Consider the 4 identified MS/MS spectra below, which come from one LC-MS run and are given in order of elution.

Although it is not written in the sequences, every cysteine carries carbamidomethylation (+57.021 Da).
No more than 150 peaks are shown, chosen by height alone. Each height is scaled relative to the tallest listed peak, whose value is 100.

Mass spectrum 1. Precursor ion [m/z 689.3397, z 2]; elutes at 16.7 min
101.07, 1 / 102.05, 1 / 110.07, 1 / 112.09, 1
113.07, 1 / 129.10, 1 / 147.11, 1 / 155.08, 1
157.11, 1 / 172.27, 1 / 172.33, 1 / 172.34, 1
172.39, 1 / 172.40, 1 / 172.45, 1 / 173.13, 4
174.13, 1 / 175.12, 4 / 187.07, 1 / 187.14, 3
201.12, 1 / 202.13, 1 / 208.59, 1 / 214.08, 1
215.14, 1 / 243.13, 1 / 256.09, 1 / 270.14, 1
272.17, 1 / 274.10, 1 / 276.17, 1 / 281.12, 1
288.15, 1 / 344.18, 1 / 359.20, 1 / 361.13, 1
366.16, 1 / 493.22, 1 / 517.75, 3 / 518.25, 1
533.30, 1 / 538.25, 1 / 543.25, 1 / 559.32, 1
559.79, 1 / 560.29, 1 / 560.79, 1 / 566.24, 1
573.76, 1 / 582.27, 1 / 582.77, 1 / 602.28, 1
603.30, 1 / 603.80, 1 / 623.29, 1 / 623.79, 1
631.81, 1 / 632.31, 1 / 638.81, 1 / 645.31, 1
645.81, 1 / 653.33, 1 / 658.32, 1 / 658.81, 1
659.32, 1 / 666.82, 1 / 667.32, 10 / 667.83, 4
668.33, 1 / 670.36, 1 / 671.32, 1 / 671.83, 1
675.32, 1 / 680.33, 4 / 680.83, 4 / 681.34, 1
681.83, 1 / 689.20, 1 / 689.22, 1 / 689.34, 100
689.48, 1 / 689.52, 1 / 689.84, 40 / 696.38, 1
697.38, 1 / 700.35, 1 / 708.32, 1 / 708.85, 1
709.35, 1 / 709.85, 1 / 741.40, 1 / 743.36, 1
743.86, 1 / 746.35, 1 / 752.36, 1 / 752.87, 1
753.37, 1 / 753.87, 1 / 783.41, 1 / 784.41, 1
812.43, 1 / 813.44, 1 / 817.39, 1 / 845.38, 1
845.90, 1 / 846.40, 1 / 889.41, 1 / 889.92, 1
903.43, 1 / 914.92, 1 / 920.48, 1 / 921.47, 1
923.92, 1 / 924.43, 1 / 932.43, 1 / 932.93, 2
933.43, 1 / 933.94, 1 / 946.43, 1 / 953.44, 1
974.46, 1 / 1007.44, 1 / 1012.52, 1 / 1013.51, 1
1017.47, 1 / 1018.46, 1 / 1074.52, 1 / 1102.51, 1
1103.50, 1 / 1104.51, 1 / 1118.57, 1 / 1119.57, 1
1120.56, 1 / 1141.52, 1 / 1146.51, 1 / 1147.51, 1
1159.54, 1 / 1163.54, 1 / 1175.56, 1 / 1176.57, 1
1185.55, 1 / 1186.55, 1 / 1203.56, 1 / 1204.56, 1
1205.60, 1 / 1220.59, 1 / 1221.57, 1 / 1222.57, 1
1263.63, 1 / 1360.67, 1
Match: TIEAEAAHGTVTR + a sodium ion in place of a proton (+21.982 Da) (site open) (fairly confident)
Neutral mass: 1376.665 Da
Identified fragments: precursor++ = 689.34, precursor++ M+1 = 689.84, precursor-H2O++ = 680.33, y1 = 175.12, precursor-H2O++ M+1 = 680.83, a2 = 187.14, y8 = 812.43, b12 = 1203.56, y11-NH3 = 1146.51, b5 = 566.24, a12 = 1175.56, b12-H2O = 1185.55, precursor-H2O++ M+2 = 681.34, b2 = 215.14, y10 = 1012.52, b3 = 366.16, R-NH3 immonium = 112.09, a5 = 538.25, y11-NH3 M+1 = 1147.51, b12 M+1 = 1204.56, precursor-H2O++ M+3 = 681.83, H immonium = 110.07, y11++ = 582.27, y12++ = 638.81, b11 = 1102.51, y6 = 670.36, b12-H2O M+1 = 1186.55, y5 = 533.30, E immonium = 102.05, a11 = 1074.52, y11-NH3++ = 573.76, a12 M+1 = 1176.57, y8 M+1 = 813.44, y6-NH3 = 653.33, b12++ = 602.28, y7 = 741.40, b7 = 708.32, y11++ M+1 = 582.77, y11 = 1163.54, y2 = 276.17, y1-H2O = 157.11, y10 M+1 = 1013.51, b10-H2O++ = 493.22

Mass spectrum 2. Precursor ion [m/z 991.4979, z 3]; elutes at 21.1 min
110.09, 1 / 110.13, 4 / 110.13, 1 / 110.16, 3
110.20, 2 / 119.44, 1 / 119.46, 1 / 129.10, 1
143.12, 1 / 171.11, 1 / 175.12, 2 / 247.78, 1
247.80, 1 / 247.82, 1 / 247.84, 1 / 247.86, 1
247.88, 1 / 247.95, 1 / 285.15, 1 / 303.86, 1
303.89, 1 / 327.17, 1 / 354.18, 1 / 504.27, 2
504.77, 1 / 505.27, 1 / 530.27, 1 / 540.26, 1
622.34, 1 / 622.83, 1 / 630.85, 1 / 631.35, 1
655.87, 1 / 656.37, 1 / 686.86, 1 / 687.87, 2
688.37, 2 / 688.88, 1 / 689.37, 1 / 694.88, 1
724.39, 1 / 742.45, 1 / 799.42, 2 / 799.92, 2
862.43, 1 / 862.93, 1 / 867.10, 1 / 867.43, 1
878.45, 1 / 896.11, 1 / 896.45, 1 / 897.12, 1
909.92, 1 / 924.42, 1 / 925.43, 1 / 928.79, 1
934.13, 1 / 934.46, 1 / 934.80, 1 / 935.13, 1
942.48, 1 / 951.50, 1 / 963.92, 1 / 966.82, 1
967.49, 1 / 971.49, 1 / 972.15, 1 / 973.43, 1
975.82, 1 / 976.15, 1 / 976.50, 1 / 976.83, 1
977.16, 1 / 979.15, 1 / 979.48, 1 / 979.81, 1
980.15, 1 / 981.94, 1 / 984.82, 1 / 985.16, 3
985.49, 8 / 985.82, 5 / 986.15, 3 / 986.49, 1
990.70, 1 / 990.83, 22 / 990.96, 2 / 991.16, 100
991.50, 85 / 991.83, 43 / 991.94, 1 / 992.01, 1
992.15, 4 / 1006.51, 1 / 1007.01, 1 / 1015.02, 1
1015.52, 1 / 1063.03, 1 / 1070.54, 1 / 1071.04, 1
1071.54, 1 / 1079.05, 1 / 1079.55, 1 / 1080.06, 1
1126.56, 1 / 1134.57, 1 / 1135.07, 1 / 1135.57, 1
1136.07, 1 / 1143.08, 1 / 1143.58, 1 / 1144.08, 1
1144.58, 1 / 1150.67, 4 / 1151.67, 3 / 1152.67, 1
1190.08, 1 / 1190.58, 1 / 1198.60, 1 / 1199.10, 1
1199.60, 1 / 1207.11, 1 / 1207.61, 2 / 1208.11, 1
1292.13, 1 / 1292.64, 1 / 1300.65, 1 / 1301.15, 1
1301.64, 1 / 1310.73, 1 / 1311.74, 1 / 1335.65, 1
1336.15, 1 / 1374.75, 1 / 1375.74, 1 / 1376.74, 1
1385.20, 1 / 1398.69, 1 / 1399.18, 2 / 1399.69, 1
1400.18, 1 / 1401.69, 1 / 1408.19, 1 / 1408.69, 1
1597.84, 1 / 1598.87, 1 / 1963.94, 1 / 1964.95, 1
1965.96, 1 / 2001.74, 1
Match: GLNSWQQQQQQQQQPRPPPRQQER via the M+2 peak (confident)
Modifications: none | Formula: C124H196N46O40 | Calculated mass: 2969.4717 Da | Matched intensity: 82% | Neutral mass: 2971.472 Da (M+2 peak)
Identified fragments: precursor+++ M+1 = 991.16, precursor+++ M+2 = 991.50, precursor+++ M+3 = 991.83, precursor+++ = 990.83, precursor-NH3+++ M+1 = 985.49, precursor-NH3+++ M+2 = 985.82, precursor-NH3+++ M+3 = 986.15, precursor-NH3+++ = 985.16, y8++ = 504.27, b23++ M+1 = 1399.18, y19++ M+1 = 1207.61, y1 = 175.12, y22+++ M+1 = 934.46, b23++ M+2 = 1399.69, y19-NH3++ M+2 = 1199.60, y19-NH3++ = 1198.60, y18-NH3++ M+1 = 1135.07, y18++ M+1 = 1143.58, y8++ M+1 = 504.77, y19++ M+2 = 1208.11, y19-NH3++ M+1 = 1199.10, y22+++ M+2 = 934.80, y21+++ M+1 = 896.45, y17++ = 1079.05, y17++ M+1 = 1079.55, y18-NH3++ = 1134.57, y18-NH3++ M+2 = 1135.57, y16-NH3++ = 1006.51, b23++ M+3 = 1400.18, y10-NH3++ = 622.34, y18++ M+2 = 1144.08, y19++ = 1207.11, a2 = 143.12, b8-H2O = 924.42, y16-NH3++ M+1 = 1007.01, b8-H2O M+1 = 925.43, b16 M+1 = 1964.95, y22+++ M+3 = 935.13, y16++ = 1015.02, y10++ = 630.85, y10-NH3++ M+1 = 622.83, y18++ = 1143.08, y15-NH3++ = 942.48, y8++ M+2 = 505.27, b23++ = 1398.69, y22+++ = 934.13, y10++ M+1 = 631.35, y21+++ = 896.11, b4-H2O = 354.18, precursor-H2O+++ = 984.82, b2 = 171.11, y16++ M+1 = 1015.52, b16 = 1963.94, b3 = 285.15, y18-NH3++ M+3 = 1136.07, y18++ M+3 = 1144.58, b5-H2O = 540.26, y11++ = 694.88, b16 M+2 = 1965.96, y14-NH3++ = 878.45, y17++ M+2 = 1080.06

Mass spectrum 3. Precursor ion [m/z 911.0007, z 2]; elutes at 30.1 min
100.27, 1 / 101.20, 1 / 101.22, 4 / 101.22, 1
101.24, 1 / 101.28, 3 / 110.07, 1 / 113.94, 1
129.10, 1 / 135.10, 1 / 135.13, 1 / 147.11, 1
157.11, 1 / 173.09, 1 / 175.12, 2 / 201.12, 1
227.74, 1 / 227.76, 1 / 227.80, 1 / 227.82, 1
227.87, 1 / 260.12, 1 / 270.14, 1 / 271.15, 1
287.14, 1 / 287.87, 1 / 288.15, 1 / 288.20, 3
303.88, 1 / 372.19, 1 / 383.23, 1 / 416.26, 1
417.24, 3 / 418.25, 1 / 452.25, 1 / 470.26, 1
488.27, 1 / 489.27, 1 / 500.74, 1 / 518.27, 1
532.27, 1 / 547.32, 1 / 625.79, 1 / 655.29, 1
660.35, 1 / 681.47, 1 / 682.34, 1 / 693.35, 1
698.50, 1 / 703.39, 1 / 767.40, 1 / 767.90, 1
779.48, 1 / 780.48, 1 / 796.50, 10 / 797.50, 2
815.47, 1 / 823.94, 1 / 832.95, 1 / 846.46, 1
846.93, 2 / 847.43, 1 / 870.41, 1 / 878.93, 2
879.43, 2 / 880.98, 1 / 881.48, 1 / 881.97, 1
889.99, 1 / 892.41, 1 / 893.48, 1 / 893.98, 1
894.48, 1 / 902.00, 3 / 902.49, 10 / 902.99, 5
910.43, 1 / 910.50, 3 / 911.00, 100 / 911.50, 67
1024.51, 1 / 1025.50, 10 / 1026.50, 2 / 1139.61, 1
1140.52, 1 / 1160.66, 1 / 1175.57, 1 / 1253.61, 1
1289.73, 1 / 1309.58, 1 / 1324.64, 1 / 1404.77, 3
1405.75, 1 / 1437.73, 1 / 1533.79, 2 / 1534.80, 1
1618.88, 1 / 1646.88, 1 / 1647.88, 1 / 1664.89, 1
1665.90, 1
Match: RKVLAIDHLNEDQ(deam)LR (confident)
Modifications: deamidation on Q13 | Formula: C78H133N25O25 | Calculated mass: 1819.9904 Da | Precursor mass error: -2.0 ppm | Matched intensity: 85% | Neutral mass: 1819.987 Da
Identified fragments: precursor++ = 911.00, precursor++ M+1 = 911.50, y8 = 1025.50, b7 = 796.50, precursor-NH3++ = 902.49, precursor-NH3++ M+1 = 902.99, precursor-H2O++ = 902.00, b12 = 1404.77, y3 = 417.24, y2 = 288.20, y8 M+1 = 1026.50, b7 M+1 = 797.50, y1 = 175.12, b13 = 1533.79, y14 = 1664.89, y4 = 532.27, y1-H2O = 157.11, b13 M+1 = 1534.80, y11 = 1324.64, b6 = 681.47, b14 M+1 = 1647.88, b7-NH3 = 779.48, b11 = 1289.73, b14 = 1646.88, y14++ = 832.95, b13++ = 767.40, y9 = 1140.52, b13++ M+1 = 767.90, y14 M+1 = 1665.90, y10 = 1253.61, a14 = 1618.88, b14++ = 823.94, y12 = 1437.73, H immonium = 110.07, y3 M+1 = 418.25, b7-NH3 M+1 = 780.48

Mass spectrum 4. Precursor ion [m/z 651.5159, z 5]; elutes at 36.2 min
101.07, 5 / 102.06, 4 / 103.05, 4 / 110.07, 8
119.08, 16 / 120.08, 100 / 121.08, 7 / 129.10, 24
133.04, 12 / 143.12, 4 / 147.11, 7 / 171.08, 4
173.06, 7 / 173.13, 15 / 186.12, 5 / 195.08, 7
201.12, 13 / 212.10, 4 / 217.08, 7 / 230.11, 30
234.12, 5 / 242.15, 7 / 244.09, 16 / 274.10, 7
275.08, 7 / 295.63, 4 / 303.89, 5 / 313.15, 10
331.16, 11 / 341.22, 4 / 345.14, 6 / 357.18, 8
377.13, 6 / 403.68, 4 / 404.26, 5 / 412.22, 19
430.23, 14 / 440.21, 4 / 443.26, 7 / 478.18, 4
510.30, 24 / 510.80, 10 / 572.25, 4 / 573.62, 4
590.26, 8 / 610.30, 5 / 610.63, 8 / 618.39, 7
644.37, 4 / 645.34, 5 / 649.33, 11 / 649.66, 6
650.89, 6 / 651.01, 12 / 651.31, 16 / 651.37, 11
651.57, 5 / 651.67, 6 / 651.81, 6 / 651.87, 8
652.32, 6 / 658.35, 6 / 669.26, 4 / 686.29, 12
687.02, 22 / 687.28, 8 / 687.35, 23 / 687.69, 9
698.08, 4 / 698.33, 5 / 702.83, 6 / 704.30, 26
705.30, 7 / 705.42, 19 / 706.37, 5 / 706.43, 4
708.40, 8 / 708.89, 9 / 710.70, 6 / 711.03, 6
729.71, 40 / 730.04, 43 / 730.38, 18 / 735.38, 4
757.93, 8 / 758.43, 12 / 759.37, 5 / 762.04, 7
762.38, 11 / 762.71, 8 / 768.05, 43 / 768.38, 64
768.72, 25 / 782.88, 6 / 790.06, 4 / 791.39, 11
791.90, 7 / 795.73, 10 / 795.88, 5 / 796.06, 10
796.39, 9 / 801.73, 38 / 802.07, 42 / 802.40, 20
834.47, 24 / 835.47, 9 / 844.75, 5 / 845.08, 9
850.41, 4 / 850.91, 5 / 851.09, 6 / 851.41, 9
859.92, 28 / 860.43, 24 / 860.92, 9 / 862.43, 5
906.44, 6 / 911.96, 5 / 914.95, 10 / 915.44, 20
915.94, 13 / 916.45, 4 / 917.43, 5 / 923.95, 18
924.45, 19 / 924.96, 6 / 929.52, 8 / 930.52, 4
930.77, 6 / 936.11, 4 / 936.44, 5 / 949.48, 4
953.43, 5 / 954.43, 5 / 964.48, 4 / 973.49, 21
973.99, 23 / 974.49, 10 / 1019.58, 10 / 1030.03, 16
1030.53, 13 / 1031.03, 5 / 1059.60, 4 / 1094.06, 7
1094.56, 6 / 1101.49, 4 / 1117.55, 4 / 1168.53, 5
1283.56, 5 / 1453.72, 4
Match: TQTVCNFTDGALVQHQEW(kyn)DGKESTITRK (fairly confident)
Modifications: oxidation to kynurenine on W18 | Formula: C137H217N41O49S | Calculated mass: 3252.5470 Da | Precursor mass error: -1.2 ppm | Matched intensity: 74% | Neutral mass: 3252.543 Da
Identified fragments: F immonium = 120.08, y20+++ M+1 = 768.38, y20+++ = 768.05, y19+++ M+1 = 730.04, y21+++ M+1 = 802.07, y19+++ = 729.71, y21+++ = 801.73, b2 = 230.11, y14++ = 859.92, b6 = 704.30, y20+++ M+2 = 768.72, y1-H2O = 129.10, y9++ = 510.30, y14++ M+1 = 860.43, y7 = 834.47, y17+++ M+1 = 687.35, y16++ M+1 = 973.99, y17+++ = 687.02, y16++ = 973.49, y15-NH3++ = 915.44, y21+++ M+2 = 802.40, y6 = 705.42, y15++ M+1 = 924.45, b4-H2O = 412.22, y15++ = 923.95, y19+++ M+2 = 730.38, internal DGA = 244.09, y17++ = 1030.03, internal TV-CO = 173.13, b4 = 430.23, y17++ M+1 = 1030.53, internal TV = 201.12, y15-NH3++ M+1 = 915.94, b6-H2O = 686.29, C(cam) immonium = 133.04, b3 = 331.16, y16+++ = 649.33, y13++ = 791.39, y15-H2O++ = 914.95, y9 = 1019.58, y9++ M+1 = 510.80, b3-H2O = 313.15, y16++ M+2 = 974.49, y7 M+1 = 835.47, y14++ M+2 = 860.92, y17+++ M+2 = 687.69, b5 = 590.26, H immonium = 110.07, b6-NH3 = 687.28, internal DGAL = 357.18, y1 = 147.11, internal CN = 275.08, b6 M+1 = 705.30, internal TD = 217.08, F immonium M+1 = 121.08, y19++ = 1094.06, internal TDG = 274.10, y5 = 618.39, y13++ M+1 = 791.90, internal DG = 173.06, internal GAL = 242.15, y13-NH3++ = 782.88, y16+++ M+1 = 649.66, y18+++ M+1 = 711.03, y15++ M+2 = 924.96, y19++ M+1 = 1094.56, internal TDGA = 345.14, y18+++ = 710.70, Q immonium = 101.07, y17++ M+2 = 1031.03, y3 = 404.26, internal GK = 186.12, y6 M+1 = 706.43, b2-H2O = 212.10, y14+++ = 573.62, b5-H2O = 572.25, y15-NH3++ M+2 = 916.45, E immonium = 102.06, internal LVQ = 341.22, y12 = 1453.72, y16-H2O++ = 964.48

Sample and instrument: Sample source (organism): Homo sapiens. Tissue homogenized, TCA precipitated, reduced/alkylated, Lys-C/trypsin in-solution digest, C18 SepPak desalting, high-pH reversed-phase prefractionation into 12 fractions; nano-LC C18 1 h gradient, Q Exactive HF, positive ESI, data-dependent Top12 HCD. Sample conditions: material: right atrium biopsy; clinical group: mitral valve regurgitation; fraction: 2. Proteins were cut into peptides with trypsin. Note that fragmentation was by HCD.